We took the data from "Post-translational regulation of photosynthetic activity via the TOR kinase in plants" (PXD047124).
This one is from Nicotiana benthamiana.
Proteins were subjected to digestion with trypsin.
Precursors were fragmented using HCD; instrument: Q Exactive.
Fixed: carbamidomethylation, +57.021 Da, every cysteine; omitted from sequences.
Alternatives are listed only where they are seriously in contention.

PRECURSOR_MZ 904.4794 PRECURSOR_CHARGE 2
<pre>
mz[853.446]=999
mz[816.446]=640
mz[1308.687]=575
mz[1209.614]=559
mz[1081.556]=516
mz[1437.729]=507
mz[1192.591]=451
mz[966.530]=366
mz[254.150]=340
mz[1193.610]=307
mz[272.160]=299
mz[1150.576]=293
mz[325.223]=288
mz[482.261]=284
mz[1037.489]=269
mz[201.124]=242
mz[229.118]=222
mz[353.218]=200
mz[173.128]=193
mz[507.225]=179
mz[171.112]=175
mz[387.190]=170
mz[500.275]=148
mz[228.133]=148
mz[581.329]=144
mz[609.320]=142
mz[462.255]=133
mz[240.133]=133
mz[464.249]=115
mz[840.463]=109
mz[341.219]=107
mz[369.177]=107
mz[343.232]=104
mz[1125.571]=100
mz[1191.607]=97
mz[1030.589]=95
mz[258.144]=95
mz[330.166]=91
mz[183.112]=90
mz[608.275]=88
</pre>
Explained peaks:
- y4, 462.255
- y5, 609.320
- y7, 853.446
- y8, 966.530
- y9, 1081.556
- y10, 1209.614
- y11, 1308.687
- y12, 1437.729
- b2, 171.112
- b3, 272.160
- b5, 500.275
- y10-18, 1191.607
- y10-17, 1192.591
- b3-18, 254.150
- b4-18, 353.218
- b5-18, 482.261
- b6-18, 581.329
- int. TV-28, 173.128
- int. TV-18, 183.112
- int. TV, 201.124
- int. VQ, 228.133
- int. VE, 229.118
- int. GTV-18, 240.133
- int. GTV, 258.144
- int. TVE, 330.166
- int. GTVE, 387.190
- int. PFFD, 507.225
- int. PFFDT, 608.275
Ranking:
1. LGTVEVQDLPFFDTVK, probability 50%
2. IGTVEVQDLPFFDTVK, probability 50%
These differ only by I and L, which have the same mass.
Neutral mass: 1806.944 Da